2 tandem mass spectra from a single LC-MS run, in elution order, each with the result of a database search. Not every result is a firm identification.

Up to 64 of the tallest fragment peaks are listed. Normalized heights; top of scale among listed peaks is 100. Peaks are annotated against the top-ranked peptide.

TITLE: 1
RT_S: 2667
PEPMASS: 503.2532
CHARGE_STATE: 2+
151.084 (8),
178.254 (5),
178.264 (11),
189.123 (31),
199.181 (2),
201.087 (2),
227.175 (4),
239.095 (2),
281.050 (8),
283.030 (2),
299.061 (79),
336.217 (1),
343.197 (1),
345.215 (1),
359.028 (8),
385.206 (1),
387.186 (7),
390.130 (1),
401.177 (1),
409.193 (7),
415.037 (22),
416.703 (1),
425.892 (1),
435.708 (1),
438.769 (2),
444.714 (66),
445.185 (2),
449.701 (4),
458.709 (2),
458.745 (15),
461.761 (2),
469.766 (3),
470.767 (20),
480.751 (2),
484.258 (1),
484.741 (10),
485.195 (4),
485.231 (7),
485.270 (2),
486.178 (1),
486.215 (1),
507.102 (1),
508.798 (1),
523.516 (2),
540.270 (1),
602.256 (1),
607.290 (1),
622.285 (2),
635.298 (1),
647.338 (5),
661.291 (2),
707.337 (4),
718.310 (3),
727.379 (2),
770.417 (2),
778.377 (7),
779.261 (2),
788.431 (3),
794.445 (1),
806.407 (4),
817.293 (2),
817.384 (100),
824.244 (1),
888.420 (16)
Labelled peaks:
- y2, 189.123
- y4, 345.215
- b3, 401.177
- b5, 661.291
- b6, 718.310
- b7, 817.384
- b7 2+, 409.193
- b8, 888.420
- b8 2+, 444.714
- b8-H2O 2+, 435.708
Best hit: REDPYGVAV
Conf.: very likely
Other contenders: -
Modifications: none; Chemical formula: C44H68N12O15; Explained intensity: 44%; Neutral mass: 1004.492 Da

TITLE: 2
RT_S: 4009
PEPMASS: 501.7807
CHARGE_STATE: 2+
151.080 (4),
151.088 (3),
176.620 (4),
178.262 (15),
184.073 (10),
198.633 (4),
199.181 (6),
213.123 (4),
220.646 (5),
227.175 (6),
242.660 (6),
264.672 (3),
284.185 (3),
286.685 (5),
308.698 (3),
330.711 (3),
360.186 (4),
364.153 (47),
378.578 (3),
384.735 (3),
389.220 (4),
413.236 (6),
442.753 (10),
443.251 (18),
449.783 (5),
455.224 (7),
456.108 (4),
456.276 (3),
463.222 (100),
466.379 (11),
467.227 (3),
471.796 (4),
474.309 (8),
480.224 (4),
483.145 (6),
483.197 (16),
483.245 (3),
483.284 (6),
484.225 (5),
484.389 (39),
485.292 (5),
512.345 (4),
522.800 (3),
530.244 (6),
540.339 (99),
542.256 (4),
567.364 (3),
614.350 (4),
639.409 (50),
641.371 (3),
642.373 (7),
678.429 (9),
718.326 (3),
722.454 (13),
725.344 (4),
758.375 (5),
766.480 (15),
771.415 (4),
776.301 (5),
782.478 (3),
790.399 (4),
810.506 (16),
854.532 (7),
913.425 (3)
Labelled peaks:
- y3, 364.153
- y4, 463.222
- b2, 227.175
- b5, 540.339
- b6, 639.409
- y7-H2O, 758.375
- a2, 199.181
- a5, 512.345
Best hit: ILLAEVPTM[Oxidation]
Conf.: toss-up
Other contenders: -
Neutral mass: 1001.547 Da

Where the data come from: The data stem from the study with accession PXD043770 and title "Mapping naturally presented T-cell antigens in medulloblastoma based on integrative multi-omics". The sample originates from Homo sapiens. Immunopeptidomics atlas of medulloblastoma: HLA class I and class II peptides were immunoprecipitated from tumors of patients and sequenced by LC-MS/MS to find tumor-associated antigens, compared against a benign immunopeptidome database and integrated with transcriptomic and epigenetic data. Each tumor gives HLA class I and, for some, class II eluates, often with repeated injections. Conditions of this sample: material: brain tumor tissue; clinical group: medulloblastoma; extract: HLA class I immunoprecipitation (W6/32). A protease was not used on the sample before the peptides were measured. Mass spectrometer: Orbitrap Fusion Lumos. Fragmentation method: CID.